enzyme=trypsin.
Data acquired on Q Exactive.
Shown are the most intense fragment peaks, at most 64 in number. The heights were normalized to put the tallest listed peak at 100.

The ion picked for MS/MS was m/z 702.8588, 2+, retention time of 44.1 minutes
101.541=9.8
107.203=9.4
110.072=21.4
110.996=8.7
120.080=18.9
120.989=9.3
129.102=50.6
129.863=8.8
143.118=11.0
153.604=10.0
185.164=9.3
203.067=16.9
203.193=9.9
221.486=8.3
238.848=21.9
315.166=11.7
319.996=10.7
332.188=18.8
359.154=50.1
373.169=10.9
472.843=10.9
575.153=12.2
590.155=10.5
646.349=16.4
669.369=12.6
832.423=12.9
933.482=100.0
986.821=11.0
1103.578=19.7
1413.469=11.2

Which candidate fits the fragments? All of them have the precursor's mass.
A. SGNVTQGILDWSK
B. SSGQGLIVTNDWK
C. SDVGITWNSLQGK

Candidate C. Matched b and y ions per candidate: 0 for A, 0 for B and 7 for C.

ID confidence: secure
Fragment annotation:
129.102 → y1-H2O
203.067 → b2
315.166 → y3-NH3
332.188 → y3
359.154 → b4
646.349 → y6
832.423 → y7
933.482 → y8
1103.578 → y10